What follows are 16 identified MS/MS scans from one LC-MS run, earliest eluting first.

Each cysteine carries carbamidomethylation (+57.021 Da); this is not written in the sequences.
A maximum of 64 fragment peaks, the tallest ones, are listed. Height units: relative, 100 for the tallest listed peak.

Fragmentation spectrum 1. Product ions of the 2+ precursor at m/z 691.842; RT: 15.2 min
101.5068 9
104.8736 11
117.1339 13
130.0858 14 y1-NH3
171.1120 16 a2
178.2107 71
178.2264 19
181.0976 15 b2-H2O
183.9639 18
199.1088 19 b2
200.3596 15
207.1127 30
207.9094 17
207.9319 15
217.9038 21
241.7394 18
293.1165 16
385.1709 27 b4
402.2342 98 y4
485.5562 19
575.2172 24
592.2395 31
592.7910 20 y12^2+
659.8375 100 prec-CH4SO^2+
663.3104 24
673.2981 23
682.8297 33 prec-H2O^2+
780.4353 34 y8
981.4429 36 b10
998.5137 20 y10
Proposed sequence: PTADM[+15.9949]AGALHPSAK
Posterior probability: 90%

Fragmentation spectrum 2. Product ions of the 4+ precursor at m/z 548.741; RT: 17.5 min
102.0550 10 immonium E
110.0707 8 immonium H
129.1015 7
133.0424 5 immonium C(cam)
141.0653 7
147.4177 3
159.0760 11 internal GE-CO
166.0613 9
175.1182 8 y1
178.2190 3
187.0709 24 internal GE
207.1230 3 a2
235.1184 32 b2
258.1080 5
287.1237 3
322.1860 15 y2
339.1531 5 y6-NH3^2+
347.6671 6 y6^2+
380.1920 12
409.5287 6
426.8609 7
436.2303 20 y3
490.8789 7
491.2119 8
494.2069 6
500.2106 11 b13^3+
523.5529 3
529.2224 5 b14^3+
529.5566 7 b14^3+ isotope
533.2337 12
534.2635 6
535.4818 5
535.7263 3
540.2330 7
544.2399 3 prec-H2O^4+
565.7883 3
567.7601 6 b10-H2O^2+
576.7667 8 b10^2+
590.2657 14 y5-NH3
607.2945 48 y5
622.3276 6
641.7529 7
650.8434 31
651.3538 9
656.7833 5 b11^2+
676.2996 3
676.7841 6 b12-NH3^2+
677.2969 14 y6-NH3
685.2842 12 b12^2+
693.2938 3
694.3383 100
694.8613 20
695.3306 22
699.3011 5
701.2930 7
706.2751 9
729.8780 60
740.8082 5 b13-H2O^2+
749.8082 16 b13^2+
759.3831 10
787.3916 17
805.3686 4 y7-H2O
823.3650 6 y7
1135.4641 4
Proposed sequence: PHGVSMKHYDCGESGNNFR
Posterior probability: 99%

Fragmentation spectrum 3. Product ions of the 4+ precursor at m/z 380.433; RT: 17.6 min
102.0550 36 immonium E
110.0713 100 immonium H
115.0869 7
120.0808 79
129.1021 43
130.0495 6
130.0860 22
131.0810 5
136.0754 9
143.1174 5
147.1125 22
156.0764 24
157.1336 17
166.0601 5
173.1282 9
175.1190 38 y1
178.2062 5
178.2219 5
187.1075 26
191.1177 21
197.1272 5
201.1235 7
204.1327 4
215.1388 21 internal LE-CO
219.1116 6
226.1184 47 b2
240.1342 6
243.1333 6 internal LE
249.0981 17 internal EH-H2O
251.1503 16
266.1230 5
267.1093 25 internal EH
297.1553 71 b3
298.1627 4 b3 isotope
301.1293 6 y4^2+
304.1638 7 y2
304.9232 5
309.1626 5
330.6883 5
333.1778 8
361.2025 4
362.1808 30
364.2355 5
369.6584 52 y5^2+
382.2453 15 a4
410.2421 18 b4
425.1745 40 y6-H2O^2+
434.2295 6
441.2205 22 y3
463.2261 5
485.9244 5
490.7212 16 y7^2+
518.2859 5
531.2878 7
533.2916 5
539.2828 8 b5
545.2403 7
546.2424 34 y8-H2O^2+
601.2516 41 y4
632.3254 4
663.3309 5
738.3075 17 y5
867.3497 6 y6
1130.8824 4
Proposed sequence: PQALELEHCHER
Posterior probability: 99%

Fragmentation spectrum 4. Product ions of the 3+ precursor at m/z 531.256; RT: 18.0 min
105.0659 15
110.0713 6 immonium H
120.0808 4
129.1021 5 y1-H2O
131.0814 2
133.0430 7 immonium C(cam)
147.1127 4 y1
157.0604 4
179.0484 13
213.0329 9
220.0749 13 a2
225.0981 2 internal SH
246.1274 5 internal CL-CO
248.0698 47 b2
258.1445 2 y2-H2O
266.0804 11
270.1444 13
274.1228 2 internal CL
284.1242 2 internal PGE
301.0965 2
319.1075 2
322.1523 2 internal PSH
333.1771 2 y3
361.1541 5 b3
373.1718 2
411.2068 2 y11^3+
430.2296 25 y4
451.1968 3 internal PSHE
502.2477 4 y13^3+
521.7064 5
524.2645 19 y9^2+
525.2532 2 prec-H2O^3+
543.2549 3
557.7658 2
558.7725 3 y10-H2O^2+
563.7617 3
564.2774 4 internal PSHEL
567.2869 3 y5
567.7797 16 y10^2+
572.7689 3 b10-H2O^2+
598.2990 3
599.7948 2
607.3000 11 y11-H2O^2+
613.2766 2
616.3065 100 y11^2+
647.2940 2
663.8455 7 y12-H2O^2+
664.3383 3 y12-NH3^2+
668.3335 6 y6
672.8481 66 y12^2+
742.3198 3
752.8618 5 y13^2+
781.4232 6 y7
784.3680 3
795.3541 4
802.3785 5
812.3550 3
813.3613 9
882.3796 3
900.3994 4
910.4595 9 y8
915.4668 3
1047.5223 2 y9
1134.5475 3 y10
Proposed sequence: SCLPSHELTHPGEK
Posterior probability: 99%

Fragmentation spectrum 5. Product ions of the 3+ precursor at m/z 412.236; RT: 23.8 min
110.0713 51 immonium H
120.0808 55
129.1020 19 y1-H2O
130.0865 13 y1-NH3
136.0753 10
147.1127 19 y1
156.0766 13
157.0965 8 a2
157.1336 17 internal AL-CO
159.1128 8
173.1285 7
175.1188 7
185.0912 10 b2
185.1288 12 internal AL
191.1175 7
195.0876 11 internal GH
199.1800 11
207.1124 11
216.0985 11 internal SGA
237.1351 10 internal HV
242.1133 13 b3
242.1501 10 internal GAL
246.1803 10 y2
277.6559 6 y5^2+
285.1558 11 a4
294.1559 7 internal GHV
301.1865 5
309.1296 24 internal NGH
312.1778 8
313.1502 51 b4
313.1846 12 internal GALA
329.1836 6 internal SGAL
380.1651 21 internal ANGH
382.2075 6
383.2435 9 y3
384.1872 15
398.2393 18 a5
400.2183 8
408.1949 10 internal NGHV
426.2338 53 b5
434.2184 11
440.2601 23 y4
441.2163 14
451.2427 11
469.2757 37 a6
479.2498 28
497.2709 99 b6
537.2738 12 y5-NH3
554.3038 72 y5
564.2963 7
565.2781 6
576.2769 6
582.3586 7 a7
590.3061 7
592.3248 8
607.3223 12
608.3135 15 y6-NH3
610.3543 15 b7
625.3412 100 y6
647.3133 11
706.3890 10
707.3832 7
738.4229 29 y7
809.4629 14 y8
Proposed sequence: PSGALALANGHVK
Posterior probability: 99%

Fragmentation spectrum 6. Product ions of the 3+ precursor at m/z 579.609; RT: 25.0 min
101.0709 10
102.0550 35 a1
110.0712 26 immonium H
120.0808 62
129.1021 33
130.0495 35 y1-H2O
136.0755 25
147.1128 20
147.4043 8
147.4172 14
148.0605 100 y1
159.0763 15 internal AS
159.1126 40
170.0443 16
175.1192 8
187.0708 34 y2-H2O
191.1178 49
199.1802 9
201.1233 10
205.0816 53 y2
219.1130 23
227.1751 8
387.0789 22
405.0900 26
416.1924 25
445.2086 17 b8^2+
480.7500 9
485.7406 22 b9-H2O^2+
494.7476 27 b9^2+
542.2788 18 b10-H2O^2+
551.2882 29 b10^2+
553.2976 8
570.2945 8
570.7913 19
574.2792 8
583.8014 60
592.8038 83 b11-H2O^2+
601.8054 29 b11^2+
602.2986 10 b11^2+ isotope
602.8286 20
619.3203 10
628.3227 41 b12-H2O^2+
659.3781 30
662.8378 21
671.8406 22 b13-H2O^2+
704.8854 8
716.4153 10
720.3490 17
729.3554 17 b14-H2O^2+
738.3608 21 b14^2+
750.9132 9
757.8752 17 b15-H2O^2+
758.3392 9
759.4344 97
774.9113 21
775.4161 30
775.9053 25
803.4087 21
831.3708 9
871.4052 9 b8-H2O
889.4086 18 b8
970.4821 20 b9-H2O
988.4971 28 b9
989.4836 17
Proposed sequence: EEATAHHLVLTASDGGE
Posterior probability: 90%

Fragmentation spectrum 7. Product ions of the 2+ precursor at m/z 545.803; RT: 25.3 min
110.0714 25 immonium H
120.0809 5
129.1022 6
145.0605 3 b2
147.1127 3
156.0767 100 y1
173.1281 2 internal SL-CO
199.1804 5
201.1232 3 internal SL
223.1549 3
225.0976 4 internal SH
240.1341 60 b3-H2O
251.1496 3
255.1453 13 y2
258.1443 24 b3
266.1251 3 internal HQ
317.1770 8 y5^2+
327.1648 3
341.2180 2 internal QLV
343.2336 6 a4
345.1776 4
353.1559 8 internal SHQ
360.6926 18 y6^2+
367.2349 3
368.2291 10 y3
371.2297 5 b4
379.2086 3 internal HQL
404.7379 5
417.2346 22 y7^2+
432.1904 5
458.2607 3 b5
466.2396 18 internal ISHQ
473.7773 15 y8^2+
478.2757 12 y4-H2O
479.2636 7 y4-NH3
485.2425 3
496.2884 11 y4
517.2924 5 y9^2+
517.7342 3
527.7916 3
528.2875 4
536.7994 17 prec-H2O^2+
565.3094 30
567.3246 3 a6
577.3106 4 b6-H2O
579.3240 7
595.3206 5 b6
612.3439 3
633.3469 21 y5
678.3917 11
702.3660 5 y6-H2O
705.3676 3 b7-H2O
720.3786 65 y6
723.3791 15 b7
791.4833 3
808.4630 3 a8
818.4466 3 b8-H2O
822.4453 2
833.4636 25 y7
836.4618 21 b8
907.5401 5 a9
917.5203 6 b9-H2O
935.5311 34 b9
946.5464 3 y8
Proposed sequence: GSLISHQLVH
Posterior probability: 99%

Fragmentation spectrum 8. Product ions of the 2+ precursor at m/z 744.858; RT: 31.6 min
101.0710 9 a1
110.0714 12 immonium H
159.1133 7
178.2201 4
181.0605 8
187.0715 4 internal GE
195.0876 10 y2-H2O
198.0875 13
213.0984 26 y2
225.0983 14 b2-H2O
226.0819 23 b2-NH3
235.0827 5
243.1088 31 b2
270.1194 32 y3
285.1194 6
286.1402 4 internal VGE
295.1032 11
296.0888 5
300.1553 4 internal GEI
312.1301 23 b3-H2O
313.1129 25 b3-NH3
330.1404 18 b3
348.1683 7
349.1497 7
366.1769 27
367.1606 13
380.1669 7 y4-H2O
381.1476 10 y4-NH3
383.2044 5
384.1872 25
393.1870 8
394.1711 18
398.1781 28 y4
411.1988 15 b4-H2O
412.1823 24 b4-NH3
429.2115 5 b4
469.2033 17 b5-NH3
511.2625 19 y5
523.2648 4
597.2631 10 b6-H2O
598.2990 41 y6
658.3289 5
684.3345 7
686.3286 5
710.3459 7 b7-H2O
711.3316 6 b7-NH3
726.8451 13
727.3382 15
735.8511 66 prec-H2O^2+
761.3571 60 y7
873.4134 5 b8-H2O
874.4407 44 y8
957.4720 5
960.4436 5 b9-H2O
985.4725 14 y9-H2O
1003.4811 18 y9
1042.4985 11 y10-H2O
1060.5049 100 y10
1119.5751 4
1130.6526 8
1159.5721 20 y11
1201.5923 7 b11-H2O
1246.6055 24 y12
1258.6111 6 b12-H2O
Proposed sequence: QNSVGEIYSLQGHG
Posterior probability: 99%

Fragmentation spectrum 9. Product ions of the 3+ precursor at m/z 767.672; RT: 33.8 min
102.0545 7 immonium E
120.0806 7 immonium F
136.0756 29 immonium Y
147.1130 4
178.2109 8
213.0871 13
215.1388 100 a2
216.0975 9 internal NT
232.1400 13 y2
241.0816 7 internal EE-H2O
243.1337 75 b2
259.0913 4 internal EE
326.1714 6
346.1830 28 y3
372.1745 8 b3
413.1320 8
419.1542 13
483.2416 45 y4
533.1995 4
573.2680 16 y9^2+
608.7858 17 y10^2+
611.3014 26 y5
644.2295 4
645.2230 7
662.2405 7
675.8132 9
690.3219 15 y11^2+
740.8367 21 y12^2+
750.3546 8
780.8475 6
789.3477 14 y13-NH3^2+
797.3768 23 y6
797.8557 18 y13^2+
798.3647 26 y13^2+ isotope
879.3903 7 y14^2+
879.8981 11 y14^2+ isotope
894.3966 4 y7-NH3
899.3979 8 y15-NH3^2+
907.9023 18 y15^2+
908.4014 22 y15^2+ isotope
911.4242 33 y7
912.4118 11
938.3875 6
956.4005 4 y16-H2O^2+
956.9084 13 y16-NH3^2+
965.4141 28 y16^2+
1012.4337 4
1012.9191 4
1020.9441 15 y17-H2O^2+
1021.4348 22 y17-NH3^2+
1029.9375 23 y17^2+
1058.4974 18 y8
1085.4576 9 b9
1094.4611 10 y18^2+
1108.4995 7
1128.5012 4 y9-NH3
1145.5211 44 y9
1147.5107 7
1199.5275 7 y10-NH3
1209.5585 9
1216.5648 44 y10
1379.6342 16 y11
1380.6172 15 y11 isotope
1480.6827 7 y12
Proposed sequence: IEEN[+0.9840]GYNTYASFNWQHNGR
Posterior probability: 95%

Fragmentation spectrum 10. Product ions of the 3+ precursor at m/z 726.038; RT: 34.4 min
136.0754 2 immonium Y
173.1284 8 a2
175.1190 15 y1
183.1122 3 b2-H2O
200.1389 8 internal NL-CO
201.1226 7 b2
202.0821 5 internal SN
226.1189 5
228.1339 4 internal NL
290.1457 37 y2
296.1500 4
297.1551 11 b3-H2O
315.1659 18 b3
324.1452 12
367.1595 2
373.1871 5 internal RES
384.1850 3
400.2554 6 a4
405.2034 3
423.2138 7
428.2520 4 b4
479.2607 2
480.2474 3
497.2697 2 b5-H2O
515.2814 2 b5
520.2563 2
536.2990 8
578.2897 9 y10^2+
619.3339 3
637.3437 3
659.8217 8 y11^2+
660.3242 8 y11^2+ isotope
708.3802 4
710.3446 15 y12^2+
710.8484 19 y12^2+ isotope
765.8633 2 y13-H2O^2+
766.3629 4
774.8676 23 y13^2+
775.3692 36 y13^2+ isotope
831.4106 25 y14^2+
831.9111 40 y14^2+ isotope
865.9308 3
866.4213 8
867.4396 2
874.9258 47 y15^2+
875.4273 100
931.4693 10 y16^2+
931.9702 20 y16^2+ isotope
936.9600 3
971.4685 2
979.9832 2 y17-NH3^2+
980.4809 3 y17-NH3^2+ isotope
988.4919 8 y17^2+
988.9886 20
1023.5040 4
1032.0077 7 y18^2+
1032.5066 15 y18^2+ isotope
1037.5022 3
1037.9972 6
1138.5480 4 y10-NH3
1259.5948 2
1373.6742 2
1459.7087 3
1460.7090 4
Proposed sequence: LSNLSLETYPAPRESLDDR
Posterior probability: 85%

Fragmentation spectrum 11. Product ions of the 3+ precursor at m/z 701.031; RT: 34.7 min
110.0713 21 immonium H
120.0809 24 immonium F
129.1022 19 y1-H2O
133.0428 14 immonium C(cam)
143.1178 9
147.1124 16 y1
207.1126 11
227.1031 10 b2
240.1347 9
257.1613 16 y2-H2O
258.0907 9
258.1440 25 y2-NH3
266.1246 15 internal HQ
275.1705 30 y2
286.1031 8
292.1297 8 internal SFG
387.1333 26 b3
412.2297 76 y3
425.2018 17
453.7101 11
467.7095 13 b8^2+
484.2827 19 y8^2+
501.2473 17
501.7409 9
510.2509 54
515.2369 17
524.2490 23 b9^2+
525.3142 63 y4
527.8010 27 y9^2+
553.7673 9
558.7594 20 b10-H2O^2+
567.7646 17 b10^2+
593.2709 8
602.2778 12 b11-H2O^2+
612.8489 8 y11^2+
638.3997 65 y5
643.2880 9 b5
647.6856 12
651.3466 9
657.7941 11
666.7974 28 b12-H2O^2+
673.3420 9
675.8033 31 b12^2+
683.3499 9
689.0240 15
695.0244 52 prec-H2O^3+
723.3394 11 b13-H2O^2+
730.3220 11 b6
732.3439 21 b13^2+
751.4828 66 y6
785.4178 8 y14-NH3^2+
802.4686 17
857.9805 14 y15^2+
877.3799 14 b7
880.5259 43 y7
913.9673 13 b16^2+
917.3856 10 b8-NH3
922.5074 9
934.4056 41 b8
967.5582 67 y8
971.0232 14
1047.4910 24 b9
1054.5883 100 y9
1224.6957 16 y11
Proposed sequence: PECKQSFGLSSELLLHQK
Posterior probability: 99%

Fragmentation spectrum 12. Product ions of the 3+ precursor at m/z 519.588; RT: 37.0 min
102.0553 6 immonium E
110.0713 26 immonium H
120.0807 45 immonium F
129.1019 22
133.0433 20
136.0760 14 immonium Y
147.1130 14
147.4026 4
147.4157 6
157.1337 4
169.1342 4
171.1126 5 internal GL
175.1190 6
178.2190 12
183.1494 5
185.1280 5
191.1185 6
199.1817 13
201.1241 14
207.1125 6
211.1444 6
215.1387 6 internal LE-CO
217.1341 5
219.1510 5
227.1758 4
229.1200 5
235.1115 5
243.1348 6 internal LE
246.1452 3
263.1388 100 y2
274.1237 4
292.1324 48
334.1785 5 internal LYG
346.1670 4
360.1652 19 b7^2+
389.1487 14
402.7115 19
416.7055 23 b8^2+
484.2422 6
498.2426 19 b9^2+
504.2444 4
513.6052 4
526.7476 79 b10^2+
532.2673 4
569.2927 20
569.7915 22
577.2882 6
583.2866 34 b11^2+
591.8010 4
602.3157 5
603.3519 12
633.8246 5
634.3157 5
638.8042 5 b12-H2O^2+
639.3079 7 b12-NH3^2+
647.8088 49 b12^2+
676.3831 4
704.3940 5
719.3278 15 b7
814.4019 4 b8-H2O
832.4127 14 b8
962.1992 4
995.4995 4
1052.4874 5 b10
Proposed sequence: GTSHQAHLYGLEPF
Posterior probability: 90%

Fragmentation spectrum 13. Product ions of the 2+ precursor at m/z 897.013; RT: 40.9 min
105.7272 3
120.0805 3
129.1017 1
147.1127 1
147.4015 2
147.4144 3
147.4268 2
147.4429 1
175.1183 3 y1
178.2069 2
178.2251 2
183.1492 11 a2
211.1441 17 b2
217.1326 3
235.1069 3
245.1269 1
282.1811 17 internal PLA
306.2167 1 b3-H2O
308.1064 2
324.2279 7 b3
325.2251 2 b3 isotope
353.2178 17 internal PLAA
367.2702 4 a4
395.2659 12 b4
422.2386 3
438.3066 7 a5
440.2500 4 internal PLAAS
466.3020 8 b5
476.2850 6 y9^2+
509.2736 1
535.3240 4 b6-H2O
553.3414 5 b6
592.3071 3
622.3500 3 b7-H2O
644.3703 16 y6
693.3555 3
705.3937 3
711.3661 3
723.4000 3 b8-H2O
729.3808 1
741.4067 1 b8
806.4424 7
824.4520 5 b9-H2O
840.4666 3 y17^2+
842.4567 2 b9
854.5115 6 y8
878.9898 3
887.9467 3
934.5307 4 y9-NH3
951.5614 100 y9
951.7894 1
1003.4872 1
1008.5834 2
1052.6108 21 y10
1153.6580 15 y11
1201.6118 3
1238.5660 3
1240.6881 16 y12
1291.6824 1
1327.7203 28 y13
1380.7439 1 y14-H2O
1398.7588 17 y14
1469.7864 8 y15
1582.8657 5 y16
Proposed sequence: LPLAASSTTPPLPSSVVR
Posterior probability: 99%

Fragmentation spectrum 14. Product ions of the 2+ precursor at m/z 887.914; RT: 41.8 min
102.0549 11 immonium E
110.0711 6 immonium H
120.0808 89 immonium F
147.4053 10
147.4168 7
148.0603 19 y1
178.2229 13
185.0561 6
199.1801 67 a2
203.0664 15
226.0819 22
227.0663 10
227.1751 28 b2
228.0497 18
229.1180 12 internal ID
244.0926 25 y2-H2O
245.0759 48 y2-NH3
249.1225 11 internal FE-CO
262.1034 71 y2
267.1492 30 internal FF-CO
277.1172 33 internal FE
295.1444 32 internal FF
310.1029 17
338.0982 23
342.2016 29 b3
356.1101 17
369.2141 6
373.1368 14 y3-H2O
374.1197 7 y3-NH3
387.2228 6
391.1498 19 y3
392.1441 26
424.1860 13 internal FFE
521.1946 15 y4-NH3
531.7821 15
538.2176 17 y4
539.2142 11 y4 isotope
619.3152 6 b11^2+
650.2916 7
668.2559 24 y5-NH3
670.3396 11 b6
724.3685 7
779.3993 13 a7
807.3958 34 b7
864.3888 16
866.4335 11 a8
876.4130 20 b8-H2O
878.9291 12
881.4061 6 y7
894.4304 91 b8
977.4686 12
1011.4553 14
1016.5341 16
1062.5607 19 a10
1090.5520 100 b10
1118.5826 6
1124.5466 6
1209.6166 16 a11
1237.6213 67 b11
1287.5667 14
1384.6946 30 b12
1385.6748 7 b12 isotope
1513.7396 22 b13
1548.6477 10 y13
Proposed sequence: IIDVNDHSPVFFENE
Posterior probability: 99%

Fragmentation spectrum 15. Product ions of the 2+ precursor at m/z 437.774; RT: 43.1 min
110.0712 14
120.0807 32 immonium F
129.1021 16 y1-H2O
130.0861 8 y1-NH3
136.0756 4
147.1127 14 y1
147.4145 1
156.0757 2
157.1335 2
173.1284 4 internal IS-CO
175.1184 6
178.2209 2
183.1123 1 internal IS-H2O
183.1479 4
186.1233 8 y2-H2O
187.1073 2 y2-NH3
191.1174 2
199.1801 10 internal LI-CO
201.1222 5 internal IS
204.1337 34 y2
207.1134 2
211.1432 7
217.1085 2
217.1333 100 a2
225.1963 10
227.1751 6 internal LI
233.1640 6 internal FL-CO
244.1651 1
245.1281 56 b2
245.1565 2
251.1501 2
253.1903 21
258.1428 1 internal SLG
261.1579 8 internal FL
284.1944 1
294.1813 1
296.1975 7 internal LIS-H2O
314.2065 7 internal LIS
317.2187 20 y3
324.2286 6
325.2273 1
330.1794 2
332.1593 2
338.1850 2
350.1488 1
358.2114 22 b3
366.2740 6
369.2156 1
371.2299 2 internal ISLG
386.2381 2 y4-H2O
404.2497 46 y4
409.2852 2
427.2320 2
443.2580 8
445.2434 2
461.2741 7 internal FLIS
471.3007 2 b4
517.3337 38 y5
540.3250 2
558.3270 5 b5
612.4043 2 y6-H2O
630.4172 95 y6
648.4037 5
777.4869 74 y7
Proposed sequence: PFLISLGK
Posterior probability: 99%

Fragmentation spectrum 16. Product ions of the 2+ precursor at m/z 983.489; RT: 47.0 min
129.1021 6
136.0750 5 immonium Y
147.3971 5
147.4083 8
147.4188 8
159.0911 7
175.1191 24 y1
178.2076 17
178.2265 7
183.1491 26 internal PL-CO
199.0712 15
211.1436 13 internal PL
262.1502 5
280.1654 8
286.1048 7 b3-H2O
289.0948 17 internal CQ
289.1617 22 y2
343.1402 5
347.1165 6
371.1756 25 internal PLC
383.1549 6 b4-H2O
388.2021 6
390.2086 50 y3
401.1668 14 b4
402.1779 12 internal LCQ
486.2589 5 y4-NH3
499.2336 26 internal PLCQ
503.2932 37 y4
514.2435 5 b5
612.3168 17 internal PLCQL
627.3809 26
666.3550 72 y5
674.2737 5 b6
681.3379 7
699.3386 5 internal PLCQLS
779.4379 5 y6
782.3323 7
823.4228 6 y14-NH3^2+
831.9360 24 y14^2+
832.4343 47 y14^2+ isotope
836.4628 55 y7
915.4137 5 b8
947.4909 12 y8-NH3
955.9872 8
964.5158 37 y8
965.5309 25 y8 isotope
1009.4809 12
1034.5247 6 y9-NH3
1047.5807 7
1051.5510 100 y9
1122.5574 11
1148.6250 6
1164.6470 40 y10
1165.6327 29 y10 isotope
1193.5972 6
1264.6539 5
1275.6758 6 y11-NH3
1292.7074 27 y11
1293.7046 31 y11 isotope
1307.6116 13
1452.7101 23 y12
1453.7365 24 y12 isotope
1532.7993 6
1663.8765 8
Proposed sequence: SDTPLCQLSQGIYLTNR
Posterior probability: 99%

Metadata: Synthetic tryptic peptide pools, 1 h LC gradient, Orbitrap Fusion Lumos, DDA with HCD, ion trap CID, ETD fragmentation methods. Sample conditions: run type: standard; material: synthetic tryptic peptide pool. Acquired with HCD fragmentation. The sample consists of synthetic peptides.